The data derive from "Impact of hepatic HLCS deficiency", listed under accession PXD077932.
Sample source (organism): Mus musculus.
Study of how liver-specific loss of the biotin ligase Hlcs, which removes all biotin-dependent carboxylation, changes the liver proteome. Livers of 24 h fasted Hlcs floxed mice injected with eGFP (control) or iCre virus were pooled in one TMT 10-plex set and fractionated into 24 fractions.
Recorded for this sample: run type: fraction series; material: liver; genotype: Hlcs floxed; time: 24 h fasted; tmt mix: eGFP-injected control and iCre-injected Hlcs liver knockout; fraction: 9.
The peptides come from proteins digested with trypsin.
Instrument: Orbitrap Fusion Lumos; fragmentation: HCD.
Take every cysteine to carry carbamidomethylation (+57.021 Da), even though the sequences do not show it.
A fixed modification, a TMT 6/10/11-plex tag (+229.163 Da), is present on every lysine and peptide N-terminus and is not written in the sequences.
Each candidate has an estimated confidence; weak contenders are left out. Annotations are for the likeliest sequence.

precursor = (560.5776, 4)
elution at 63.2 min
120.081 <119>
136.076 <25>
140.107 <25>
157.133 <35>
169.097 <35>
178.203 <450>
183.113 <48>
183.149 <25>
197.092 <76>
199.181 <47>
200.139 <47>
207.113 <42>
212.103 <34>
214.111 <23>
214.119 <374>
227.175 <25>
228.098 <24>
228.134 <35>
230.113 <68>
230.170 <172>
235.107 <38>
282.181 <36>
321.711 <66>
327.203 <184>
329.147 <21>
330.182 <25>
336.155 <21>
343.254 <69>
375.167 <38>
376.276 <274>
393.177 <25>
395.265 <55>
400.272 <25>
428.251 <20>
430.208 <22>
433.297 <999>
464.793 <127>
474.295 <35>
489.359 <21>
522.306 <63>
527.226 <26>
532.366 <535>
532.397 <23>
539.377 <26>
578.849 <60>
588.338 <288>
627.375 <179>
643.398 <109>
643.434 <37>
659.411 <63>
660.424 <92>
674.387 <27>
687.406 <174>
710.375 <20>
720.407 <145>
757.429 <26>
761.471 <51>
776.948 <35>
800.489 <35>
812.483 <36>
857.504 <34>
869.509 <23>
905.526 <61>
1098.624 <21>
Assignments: 376.28 y1; 489.36 y2; 643.43 y4; 400.27 y5 2+; 464.79 y6 2+; 522.31 y7 2+; 578.85 y8 2+; 627.38 y9 2+; 720.41 y11 2+; 776.95 y12 2+; 343.25 b1; 474.30 b2; 588.34 b3; 687.41 b4; 800.49 b5; 857.50 b6; 659.41 a4; 327.20 int NVI; 230.17 whole tag
First choice: IMNVIGEPIDERGPIK - secure
PTMs: only the fixed ones; Error: +0.1 ppm; Intensity explained: 34%; Protein match: ATP synthase F(1) complex catalytic subunit beta, mitochondrial (Atp5f1b, P56480); Position in protein: 144-159; Measured neutral mass: 2238.281 Da; Order taken from the database: G13-P14